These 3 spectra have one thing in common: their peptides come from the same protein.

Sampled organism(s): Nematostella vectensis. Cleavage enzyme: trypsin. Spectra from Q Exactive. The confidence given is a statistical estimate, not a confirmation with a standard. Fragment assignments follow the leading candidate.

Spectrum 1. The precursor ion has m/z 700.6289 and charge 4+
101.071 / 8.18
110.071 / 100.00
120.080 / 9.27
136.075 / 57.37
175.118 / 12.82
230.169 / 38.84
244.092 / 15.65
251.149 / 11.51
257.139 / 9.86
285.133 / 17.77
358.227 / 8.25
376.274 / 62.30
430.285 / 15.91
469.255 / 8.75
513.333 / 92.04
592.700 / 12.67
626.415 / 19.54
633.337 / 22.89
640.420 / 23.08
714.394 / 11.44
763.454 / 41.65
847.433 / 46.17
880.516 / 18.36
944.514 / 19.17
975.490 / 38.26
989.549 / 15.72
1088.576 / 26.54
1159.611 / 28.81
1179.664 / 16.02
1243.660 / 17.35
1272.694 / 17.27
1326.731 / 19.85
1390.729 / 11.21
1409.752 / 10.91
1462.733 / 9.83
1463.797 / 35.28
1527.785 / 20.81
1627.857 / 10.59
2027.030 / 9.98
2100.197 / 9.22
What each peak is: y1 +K(tmt) 376.27, y2 +H 513.33, y3 +L 626.42, y6 +GNM(ox) 944.51, y9 +ALD 1243.66, y10 +F 1390.73, y11 +H 1527.79, b1 +(tmt)-Q 358.23, b4 +TSS 633.34, b6 +VD 847.43, b7 +Q 975.49, b8 +L 1088.58, b9 +A 1159.61, b10 +I 1272.69, b11 +H 1409.75, b13 +FA 1627.86, b17 2027.03, y6-64 880.52, y9-64 1179.66, y10-64 1326.73, y11-64 1463.80, b5-18 714.39, DQ internal 244.09, IH internal 251.15, HF-28 internal 257.14, HF internal 285.13, AIHF internal 469.26, imm(Q) 101.07, imm(H) 110.07, imm(F) 120.08, whole tag 230.17
Possible identities:
  (tmt)-QTSSVDQLAIHFALDGNM(ox)LHK(tmt) (99%)

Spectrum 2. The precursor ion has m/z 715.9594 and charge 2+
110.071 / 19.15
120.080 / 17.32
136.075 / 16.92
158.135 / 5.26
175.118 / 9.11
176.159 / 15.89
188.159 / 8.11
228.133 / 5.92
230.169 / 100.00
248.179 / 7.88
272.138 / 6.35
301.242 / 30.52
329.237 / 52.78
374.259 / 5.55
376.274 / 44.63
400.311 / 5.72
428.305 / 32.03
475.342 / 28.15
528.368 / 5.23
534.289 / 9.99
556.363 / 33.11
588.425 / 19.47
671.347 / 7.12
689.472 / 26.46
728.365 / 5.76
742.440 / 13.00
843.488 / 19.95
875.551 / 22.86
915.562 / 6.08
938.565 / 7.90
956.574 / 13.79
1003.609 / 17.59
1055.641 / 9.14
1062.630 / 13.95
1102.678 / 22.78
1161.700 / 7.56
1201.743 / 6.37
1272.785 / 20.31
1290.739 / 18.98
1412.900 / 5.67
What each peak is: y1 +K(tmt) 376.27, y2 +V 475.34, y3 +I 588.43, y4 +T 689.47, y5 +W 875.55, y6 +Q 1003.61, y7 +V 1102.68, b1 +(tmt)-V 329.24, b2 +V 428.31, b3 +Q 556.36, b4 +W 742.44, b5 +T 843.49, b6 +I 956.57, b7 +V 1055.64, b6-18 938.57, a1 301.24, a2 400.31, a3 528.37, VQ internal 228.13, whole tag 230.17
Possible identities:
  (tmt)-VVQWTIVK(tmt) (99%)

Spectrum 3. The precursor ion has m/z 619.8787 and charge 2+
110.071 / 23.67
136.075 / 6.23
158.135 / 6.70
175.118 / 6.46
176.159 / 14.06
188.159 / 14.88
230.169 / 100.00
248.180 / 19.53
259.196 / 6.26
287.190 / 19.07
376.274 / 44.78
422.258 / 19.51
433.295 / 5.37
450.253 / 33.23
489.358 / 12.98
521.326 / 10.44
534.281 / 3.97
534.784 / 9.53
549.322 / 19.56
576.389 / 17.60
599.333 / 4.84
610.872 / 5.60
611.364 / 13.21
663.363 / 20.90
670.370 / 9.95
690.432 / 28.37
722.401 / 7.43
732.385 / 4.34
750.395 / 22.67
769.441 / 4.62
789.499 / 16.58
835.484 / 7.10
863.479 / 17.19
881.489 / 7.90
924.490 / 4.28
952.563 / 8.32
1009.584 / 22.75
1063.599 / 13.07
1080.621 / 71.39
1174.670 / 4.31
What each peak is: y1 +K(tmt) 376.27, y2 +L 489.36, y3 +S 576.39, y4 +N 690.43, y5 +V 789.50, y6 +Y 952.56, b1 +(tmt)-G 287.19, b2 +Y 450.25, b3 +V 549.32, b4 +N 663.36, b5 +S 750.40, b6 +L 863.48, b5-18 732.39, a1 259.20, a2 422.26, a3 521.33, a5 722.40, a6 835.48, parent-18^2+ 610.87, parent-17^2+ 611.36, imm(Y) 136.08, whole tag 230.17
Possible identities:
  (tmt)-GYVNSLK(tmt) (99%)

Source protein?
Uncharacterized protein (NEMVEDRAFT_v1g190388, A7SJC7).

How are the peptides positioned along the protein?
QTSSVDQLAIHFALDGNMLHK (62-82), VVQWTIVK (429-436), GYVNSLK (620-626).

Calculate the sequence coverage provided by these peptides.
36 out of 665 residues (5%).